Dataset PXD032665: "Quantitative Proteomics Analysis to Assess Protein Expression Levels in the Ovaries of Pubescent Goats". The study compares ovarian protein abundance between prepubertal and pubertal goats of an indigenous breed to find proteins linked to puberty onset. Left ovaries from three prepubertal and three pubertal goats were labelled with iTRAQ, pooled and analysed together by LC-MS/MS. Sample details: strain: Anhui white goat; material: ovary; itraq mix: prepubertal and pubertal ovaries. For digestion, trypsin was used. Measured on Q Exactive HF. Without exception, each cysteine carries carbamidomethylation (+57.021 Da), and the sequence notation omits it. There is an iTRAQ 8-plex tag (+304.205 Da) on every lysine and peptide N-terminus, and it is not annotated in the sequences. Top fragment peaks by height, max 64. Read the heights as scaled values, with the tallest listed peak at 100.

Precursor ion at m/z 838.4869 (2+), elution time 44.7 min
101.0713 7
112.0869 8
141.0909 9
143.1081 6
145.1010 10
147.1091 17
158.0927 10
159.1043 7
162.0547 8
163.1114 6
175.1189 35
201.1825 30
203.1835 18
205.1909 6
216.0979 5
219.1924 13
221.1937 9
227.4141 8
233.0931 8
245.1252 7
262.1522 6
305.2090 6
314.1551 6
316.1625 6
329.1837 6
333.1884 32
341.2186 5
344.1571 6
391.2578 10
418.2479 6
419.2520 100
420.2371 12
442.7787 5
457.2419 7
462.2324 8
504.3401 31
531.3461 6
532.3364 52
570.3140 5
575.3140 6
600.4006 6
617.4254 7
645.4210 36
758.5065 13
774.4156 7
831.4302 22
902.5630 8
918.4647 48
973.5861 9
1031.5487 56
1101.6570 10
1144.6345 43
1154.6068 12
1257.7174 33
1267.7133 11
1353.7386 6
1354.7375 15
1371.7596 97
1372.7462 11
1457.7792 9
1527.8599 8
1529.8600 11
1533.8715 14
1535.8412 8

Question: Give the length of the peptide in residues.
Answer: The peptide is 13 residues long.

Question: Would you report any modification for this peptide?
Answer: No modifications to list.

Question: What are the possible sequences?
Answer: NLLLSGAQLEASR, confident, 99%

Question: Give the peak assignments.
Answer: y1 = 175.1189; y2 = 262.1522; y3 = 333.1884; y4 = 462.2324; y5 = 575.3140; y7 = 774.4156; y8 = 831.4302; y9 = 918.4647; y10 = 1031.5487; y11 = 1144.6345; y12 = 1257.7174; b1 = 419.2520; b2 = 532.3364; b3 = 645.4210; b4 = 758.5065; b6 = 902.5630; b8 = 1101.6570; y1-NH3 = 158.0927; y2-NH3 = 245.1252; y3-NH3 = 316.1625; a1 = 391.2578; a2 = 504.3401; a3 = 617.4254; SGA internal = 216.0979; LSGA internal = 329.1837; SGAQ internal = 344.1571; imm. Q = 101.0713; imm. R-NH3 = 112.0869